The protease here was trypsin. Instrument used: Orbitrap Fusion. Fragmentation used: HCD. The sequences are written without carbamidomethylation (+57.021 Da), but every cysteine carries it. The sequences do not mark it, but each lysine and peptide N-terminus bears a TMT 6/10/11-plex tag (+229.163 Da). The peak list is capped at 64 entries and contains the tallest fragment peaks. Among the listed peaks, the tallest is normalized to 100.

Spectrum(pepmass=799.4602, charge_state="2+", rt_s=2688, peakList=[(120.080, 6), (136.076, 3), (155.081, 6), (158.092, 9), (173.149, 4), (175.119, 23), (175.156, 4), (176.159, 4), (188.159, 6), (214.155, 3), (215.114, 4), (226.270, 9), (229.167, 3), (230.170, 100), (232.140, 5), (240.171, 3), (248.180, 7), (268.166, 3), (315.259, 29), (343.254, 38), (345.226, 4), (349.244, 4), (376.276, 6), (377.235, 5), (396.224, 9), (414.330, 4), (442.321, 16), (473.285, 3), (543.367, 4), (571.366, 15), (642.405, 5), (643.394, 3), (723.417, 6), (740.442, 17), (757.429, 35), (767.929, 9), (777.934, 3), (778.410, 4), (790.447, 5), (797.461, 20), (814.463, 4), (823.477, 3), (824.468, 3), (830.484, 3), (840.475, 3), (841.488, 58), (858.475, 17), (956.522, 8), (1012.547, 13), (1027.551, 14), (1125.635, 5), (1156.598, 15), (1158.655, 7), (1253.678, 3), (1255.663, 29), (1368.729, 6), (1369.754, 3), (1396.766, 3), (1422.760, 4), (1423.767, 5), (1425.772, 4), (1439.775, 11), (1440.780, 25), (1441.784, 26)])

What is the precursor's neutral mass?
1596.906 Da, obtained as 2 × (m/z − 1.00728).

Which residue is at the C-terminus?
The residue is arginine (R).

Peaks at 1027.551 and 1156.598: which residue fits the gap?
The peaks are 129.047 apart, matching glutamate (E) with residue mass 129.043.

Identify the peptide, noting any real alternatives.
IVEADTPGIQIGR (high)

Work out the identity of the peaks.
155.081 internal PG | 158.092 y1-NH3 | 175.119 y1 | 215.114 y2-NH3 | 230.170 intact tag | 232.140 y2 | 268.166 internal PGI | 315.259 a1 | 343.254 b1 | 345.226 y3 | 396.224 internal PGIQ | 414.330 a2 | 442.321 b2 | 473.285 y4 | 543.367 a3 | 571.366 b3 | 642.405 b4 | 643.394 y6 | 723.417 y7-NH3 | 740.442 y7 | 757.429 b5 | 790.447 parent-H2O++ | 823.477 y8-H2O | 824.468 y8-NH3 | 830.484 a6 | 840.475 b6-H2O | 841.488 y8 | 858.475 b6 | 956.522 y9 | 1012.547 b8 | 1027.551 y10 | 1125.635 b9 | 1156.598 y11 | 1253.678 b10 | 1255.663 y12